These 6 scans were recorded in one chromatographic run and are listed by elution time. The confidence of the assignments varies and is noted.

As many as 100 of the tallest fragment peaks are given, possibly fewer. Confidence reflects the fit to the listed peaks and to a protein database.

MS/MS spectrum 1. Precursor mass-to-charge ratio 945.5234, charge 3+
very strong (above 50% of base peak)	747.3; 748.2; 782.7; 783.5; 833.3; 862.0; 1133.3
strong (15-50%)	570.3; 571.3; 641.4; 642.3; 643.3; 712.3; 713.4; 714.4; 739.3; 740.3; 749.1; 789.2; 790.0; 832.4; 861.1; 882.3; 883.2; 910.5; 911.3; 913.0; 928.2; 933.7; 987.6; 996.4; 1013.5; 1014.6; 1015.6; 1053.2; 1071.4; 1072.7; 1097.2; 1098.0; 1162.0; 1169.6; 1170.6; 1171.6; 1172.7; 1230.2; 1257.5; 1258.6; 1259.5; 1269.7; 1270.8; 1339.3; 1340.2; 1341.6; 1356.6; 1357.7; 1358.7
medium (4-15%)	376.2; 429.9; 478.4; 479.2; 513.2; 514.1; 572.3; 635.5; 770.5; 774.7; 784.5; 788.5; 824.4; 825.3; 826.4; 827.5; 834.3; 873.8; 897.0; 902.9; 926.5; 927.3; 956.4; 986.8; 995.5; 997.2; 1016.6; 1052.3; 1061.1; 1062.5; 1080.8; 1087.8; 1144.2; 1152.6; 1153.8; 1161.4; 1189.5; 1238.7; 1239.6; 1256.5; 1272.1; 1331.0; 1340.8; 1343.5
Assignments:
376.2 y1 +K[+229.1629]
513.2 y2 +H
570.3 y3 +G
641.4 y4 +A
712.3 y5 +A
926.5 y7 +TL
1013.5 y8 +S
1169.6 y10 +GV
788.5 y14^2
956.4 b7
1071.4 b8 +D
1257.5 b10 +AD
1356.6 b11 +V
747.3 b12^2 +H
782.7 b13^2 +A
832.4 b14^2 +V
861.1 b15^2 +G
910.5 b16^2 +V
1061.1 b19^2 +STL
1239.6 b10-H2O
995.5 y8-H2O or b18-H2O^2
1152.6 y21^2 or y10-NH3
1258.6 b10 13C
Likeliest peptide: [+229.1629]-EVAQ[+0.9840]QAVDADVHAVGVSTLAAGHK[+229.1629] via the M+2 peak - low, 55%; [+229.1629]-EVAQQ[+0.9840]AVDADVHAVGVSTLAAGHK[+229.1629] via the M+2 peak - very low, 30%; [+229.1629]-EVAQQAVDADVHAVGVSTLAAGHK[+229.1629] via the M+3 peak - very low, 5%
Protein match: Methylmalonyl-CoA mutase, mitochondrial (Mmut, P16332)
Organism: Mus musculus

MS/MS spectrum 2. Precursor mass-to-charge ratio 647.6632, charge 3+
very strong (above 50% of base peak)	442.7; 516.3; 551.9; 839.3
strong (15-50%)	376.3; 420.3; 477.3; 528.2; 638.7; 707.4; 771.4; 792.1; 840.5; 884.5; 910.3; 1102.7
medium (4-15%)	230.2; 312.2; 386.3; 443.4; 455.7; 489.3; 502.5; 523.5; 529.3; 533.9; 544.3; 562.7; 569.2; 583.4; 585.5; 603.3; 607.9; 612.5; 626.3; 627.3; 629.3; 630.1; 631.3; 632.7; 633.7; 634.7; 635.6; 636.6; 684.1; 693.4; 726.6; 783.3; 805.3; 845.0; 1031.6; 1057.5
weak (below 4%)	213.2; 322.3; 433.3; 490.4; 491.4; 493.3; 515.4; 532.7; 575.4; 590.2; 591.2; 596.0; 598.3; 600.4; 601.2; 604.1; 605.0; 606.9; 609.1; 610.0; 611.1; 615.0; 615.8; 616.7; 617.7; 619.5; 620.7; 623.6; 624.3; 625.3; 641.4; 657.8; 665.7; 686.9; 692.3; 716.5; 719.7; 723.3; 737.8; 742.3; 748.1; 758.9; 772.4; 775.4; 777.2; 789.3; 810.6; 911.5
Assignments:
528.2 y4
742.3 y6 +DV
839.3 y7 +P
420.3 y7^2
910.3 y8 +A
455.7 y8^2
1057.5 y9 +F
544.3 b4
771.4 b6 +VQ
884.5 b7 +I
442.7 b7^2
1031.6 b8 +F
516.3 b8^2
1102.7 b9 +A
551.9 b9^2
707.4 b12^2 +PDV
772.4 b6 13C
840.5 y7 13C
Likeliest peptide: [+229.1629]-GGAEVQIFAPDVPQM[+15.9949]H - very high, 98%
Cleavages seen: 7 of 15
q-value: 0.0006

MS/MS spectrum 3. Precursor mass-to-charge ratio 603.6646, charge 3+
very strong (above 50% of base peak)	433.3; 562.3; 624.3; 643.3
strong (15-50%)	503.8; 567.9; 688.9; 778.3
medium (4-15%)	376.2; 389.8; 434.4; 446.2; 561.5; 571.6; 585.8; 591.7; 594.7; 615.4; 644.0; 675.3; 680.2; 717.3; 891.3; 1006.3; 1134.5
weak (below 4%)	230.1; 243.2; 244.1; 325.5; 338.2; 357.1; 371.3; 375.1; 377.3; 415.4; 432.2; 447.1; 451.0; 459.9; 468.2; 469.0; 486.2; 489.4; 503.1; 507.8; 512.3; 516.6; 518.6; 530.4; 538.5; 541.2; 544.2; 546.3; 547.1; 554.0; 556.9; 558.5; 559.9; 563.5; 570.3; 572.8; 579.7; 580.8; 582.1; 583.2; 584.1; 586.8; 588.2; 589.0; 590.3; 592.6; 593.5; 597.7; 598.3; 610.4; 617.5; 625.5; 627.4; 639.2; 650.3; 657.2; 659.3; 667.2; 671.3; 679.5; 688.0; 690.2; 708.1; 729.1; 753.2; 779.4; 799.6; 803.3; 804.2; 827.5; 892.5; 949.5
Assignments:
376.2 y1 +K[+229.1629]
433.3 y2 +G
562.3 y3 +E
675.3 y4 +L
338.2 y4^2
803.3 y5 +Q
503.1 b3 +[+229.1629]-GTD
650.3 b4 +F
778.3 b5 +Q
891.3 b6 +L
446.2 b6^2
1006.3 b7 +N[+0.9840]
503.8 b7^2
1134.5 b8 +Q
567.9 b8^2
624.3 b9^2 +L
688.9 b10^2 +E
717.3 b11^2 +G
544.2 y3-H2O
615.4 b9-H2O^2
571.6 y8-H2O^2 or y8-NH3^2
597.7 prec-H2O^3
377.3 y1 13C
434.4 y2 13C
563.5 y3 13C
779.4 b5 13C
804.2 y5 13C
892.5 b6 13C
Likeliest peptide: [+229.1629]-GTDFQLN[+0.9840]QLEGK[+229.1629] - very high, 98%
Cleavages seen: 9 of 11
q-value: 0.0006

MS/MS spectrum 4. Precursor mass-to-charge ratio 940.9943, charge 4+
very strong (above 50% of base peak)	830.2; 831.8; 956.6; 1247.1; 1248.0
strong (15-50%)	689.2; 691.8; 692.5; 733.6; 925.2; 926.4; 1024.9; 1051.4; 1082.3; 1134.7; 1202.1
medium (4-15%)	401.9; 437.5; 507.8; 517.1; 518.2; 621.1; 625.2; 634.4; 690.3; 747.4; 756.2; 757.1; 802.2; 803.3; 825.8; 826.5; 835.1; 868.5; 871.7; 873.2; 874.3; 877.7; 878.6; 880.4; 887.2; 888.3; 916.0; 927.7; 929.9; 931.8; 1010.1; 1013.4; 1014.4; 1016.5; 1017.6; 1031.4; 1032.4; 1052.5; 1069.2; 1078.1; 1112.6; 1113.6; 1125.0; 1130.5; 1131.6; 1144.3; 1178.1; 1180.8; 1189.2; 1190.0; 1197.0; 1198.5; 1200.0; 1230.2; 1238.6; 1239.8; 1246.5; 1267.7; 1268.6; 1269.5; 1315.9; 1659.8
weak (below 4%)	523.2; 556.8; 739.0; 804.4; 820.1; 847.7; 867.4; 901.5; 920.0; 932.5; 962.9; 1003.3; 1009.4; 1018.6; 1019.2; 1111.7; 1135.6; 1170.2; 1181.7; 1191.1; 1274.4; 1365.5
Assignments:
523.2 y2 +FK[+229.1629]
733.6 y4 +PI
1016.5 y7 +PGE
691.8 y10^2 +PLR
830.2 y12^2 +FE
1078.1 y16^2
1134.7 y17^2 +L
1247.1 y19^2 +PQ
831.8 y19^3
877.7 y20^3 +H
1024.9 y25^3
1082.3 y27^3 +GD
517.1 b3 +[+229.1629]-TAD
689.2 b5 +GD
802.2 b6 +L
1031.4 b9 +AGT
1130.5 b10 +V
1267.7 b11 +H
925.2 b16^2
1051.4 b18^2 +HD
1125.0 b19^2 +F
1010.1 b26^3
901.5 y6-H2O
1112.6 b10-H2O
1013.4 y15^2 or b9-H2O
518.2 b3 13C
690.3 b5 13C
803.3 b6 13C
1131.6 b10 13C
1268.6 b11 13C
Likeliest peptide: [+229.1629]-TADGDLAGTVHPQLQ[+0.9840]DHDFEPLRPGEPIFK[+229.1629] via the M+1 peak - low, 60%; [+229.1629]-TADGDLAGTVHPQLQDHDFEPLRPGEPIFK[+229.1629] via the M+2 peak - very low, 15%; [+229.1629]-TADGDLAGTVHPQ[+0.9840]LQDHDFEPLRPGEPIFK[+229.1629] via the M+1 peak - very low, 10%
Protein match: N-acyl-aromatic-L-amino acid amidohydrolase (carboxylate-forming) (Acy3, Q91XE4)
Organism: Mus musculus

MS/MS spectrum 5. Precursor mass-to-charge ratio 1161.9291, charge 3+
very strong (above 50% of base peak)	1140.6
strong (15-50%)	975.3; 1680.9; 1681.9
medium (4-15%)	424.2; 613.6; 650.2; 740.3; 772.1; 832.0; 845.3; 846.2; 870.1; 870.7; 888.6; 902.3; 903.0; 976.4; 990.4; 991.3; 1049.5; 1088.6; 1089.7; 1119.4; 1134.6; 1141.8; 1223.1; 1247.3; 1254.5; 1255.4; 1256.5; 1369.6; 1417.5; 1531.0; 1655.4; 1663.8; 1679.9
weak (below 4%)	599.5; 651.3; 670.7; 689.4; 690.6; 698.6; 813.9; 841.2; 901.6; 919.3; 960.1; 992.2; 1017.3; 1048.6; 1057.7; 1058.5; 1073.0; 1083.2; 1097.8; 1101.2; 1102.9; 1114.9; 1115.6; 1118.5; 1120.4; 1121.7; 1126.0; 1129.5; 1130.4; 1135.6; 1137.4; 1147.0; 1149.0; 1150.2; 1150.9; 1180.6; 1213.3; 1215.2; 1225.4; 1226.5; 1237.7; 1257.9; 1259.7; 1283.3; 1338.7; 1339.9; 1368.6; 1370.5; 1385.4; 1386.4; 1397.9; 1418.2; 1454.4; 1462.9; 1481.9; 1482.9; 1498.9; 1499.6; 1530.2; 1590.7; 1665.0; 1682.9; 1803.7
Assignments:
919.3 y7
990.4 y8 +A
1119.4 y9 +Q[+0.9840]
1256.5 y10 +H
1369.6 y11 +L
1680.9 y14 +PTL
1073.0 y18^2
1254.5 y21^2 +LHL
1481.9 y25^2
1530.2 y26^2 +P
424.2 b2 +[+229.1629]-GH
650.2 b4 +PE
1088.6 b8
1338.7 b10 +HL
1247.3 b20^2
975.3 b24^3 or b7
1370.5 y11 13C
1681.9 y14 13C
Likeliest peptide: [+229.1629]-GHPEPLDLHLGM[+15.9949]FLPTLLHQ[+0.9840]ATEEQQER via the M+1 peak - high, 90%
Cleavages seen: 12 of 27

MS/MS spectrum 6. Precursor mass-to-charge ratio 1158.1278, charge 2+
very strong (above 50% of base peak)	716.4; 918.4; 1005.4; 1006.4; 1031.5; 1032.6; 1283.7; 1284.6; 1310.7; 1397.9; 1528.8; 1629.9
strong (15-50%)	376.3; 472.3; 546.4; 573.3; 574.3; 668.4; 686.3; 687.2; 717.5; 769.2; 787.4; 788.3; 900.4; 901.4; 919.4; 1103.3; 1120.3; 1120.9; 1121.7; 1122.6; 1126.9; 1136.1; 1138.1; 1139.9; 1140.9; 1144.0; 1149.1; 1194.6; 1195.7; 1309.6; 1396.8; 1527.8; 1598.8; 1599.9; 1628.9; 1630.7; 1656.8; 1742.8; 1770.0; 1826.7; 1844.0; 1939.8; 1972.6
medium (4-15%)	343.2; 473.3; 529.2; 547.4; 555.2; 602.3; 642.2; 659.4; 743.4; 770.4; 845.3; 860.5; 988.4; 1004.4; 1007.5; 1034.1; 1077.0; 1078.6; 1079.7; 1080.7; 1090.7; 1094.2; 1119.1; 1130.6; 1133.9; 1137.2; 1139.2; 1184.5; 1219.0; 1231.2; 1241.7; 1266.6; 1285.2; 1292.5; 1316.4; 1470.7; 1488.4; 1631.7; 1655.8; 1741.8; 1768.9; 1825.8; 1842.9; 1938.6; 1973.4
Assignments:
376.3 y1 +K[+229.1629]
546.4 y3 +GL
659.4 y4 +L
716.4 y5 +G
845.3 y6 +E
1005.4 y7 +C[+57.0215]
1120.3 y8 +D
1283.7 y9 +Y
1396.8 y10 +I
1527.8 y11 +M
1628.9 y12 +T
1741.8 y13 +I
1842.9 y14 +T
343.2 b1 +[+229.1629]-I
573.3 b3 +ET
686.3 b4 +I
787.4 b5 +T
918.4 b6 +M
1031.5 b7 +I
1194.6 b8 +Y
1309.6 b9 +D
1598.8 b11 +C[+57.0215]E
1655.8 b12 +G
1768.9 b13 +L
1825.8 b14 +G
529.2 y3-NH3
988.4 y7-NH3
1266.6 y9-NH3
555.2 b3-H2O
668.4 b4-H2O
900.4 b6-H2O
472.3 b2 or y2-NH3
642.2 y9^2 or y4-NH3
547.4 y3 13C
574.3 b3 13C
717.5 y5 13C
788.3 b5 13C
919.4 b6 13C
1195.7 b8 13C
1656.8 b12 13C
Likeliest peptide: [+229.1629]-IETITMIYDC[+57.0215]EGLGLK[+229.1629] via the M+1 peak - very high, 99%
Cleavages seen: 15 of 15
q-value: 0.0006
Protein match: SEC14-like protein 2 (Sec14l2, Q99J08)
Organism: Mus musculus

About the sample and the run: The origin of the sample is Mus musculus. Enzyme: trypsin. The instrument was Orbitrap Fusion Lumos, and the fragmentation method was CID. Fragment tolerance: 0.5 m/z.